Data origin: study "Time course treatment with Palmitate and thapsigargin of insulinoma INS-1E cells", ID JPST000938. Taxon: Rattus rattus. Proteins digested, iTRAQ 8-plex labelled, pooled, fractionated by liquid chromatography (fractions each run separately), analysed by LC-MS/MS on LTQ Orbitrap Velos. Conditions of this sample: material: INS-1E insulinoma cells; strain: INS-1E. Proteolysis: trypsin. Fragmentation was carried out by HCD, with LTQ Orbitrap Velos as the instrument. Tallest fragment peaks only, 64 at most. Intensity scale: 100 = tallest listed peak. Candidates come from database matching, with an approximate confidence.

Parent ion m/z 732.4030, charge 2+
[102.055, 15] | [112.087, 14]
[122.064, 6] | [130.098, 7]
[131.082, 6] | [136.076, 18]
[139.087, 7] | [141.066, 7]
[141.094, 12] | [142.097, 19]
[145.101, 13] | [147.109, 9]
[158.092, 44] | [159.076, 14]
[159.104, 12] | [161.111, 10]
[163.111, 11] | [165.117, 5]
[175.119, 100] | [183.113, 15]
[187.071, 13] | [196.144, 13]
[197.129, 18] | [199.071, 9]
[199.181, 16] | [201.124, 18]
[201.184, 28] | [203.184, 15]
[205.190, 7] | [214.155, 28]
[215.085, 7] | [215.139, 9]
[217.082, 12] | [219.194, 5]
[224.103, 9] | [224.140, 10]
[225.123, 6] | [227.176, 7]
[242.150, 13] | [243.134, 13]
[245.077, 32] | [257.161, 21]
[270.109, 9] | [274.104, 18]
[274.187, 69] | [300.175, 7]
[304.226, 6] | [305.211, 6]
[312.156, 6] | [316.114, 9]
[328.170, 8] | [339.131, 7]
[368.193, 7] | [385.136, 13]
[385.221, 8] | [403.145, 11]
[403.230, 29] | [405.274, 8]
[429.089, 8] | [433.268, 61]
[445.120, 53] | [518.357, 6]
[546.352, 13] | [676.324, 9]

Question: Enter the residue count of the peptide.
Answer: 10 residues in total.

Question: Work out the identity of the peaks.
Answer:
- 175.119: y1
- 274.187: y2
- 403.230: y3
- 676.324: y6
- 433.268: b1
- 546.352: b2
- 158.092: y1-NH3
- 257.161: y2-NH3
- 385.221: y3-H2O
- 405.274: a1
- 518.357: a2
- 274.104: int(SAD)
- 316.114: int(ADE)
- 403.145: int(ESAD)
- 102.055: E immonium
- 112.087: R-NH3 immonium
- 305.211: intact tag

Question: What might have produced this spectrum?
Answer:
1. [iTRAQ8plex]-QLIESADEVR [0.99]

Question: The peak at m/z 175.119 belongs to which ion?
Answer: m/z 175.119 corresponds to y1, i.e. the last residue (R), charge 1+.

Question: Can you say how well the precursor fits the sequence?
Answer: The theoretical m/z is 732.4040, which gives an error of -1.4 ppm.

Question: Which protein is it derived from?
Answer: Transcription initiation factor TFIID subunit (Taf1, A0A8I6A7M0, Rattus norvegicus), residues 1349 to 1358; the same sequence is also encoded elsewhere (other genes: 1).